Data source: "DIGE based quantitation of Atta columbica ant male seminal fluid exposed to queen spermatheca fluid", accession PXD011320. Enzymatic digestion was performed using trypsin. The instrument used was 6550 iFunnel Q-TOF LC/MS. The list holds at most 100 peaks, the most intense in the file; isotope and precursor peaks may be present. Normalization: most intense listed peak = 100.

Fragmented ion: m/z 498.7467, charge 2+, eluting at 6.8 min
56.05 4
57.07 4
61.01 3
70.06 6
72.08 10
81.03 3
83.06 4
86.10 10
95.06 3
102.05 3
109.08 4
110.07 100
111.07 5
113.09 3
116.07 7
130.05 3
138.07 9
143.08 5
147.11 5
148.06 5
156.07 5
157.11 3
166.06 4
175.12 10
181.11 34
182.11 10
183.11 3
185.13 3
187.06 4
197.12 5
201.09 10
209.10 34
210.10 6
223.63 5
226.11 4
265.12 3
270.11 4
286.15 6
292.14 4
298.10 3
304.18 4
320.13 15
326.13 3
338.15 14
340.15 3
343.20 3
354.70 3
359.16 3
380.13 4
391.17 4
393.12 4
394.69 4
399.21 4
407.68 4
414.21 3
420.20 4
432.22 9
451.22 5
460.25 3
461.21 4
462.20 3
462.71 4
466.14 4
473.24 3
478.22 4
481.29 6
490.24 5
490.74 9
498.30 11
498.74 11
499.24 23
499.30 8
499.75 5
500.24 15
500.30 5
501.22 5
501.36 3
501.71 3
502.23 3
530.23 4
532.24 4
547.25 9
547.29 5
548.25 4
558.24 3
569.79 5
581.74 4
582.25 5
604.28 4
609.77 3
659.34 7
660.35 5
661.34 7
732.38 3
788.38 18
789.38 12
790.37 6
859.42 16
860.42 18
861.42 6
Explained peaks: 175.12 [y1 +R]; 432.22 [y4 +EAG]; 659.34 [y6 +IN]; 788.38 [y7 +E]; 394.69 [y7^2+]; 859.42 [y8 +A]; 209.10 [b2 +HA]; 338.15 [b3 +E]; 451.22 [b4 +I]; 157.11 [y1-H2O]; 286.15 [y3-NH3]; 414.21 [y4-H2O]; 265.12 [y5-NH3^2+]; 320.13 [b3-H2O]; 181.11 [a2]; 490.24 [p-NH3^2+]; 498.74 [p^2+]; 201.09 [internal-AE]; 86.10 [imm L/I]; 102.05 [imm E]; 110.07 [imm H]; 111.07 [imm H 13C]; 182.11 [a2 13C]; 660.35 [y6 13C]
Top candidate: HAEINEAGR
Assignment confidence: 0.99
Other contenders: none
Molecular formula: C40H65N15O15; Mass error: +0.4 ppm; Intensity explained: 46%; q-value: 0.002